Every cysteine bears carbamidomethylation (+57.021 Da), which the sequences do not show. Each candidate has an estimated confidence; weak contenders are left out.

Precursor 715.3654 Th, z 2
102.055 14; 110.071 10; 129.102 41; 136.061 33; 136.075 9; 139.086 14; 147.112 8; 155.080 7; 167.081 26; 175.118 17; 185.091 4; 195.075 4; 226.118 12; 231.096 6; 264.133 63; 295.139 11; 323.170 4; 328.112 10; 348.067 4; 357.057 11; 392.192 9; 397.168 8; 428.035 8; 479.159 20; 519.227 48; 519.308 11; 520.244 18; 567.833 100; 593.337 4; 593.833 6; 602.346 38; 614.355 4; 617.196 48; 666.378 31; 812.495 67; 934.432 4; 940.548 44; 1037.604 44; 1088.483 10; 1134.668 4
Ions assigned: 175.118 (y(1)), 812.495 (y(7)), 940.548 (y(8)), 1037.604 (y(9)), 519.308 (y(9) 2+), 1134.668 (y(10)), 567.833 (y(10) 2+), 602.346 (y(11)-H3PO4 2+), 295.139 (b(4)-H3PO4), 392.192 (b(5)-H3PO4), 520.244 (b(6)-H3PO4), 666.378 (prec-H3PO4 2+), 226.118 (PQ internal), 323.170 (PPQ internal), 102.055 (Imm-E)
Proposed sequence: AGS(+79.97)PPQPLGELKR (99%)
Mods: phosphorylation on S3
Molecular formula: C59H101N18O21P
Theoretical neutral mass: 1428.7126 Da
Share of listed intensity explained: 51%
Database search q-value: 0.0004
Protein's organism: Macaca mulatta
Neutral mass: 1428.716 Da

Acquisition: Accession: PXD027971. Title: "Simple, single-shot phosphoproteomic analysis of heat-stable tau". Organisms in this study: Macaca mulatta and Rattus norvegicus. Experimental condition: material: dorsolateral prefrontal cortex; time: 7 years of age; age group: young; extract: heat-stable fraction, TiO2 phosphopeptide enrichment. The sample was digested using trypsin. The instrument was Q Exactive.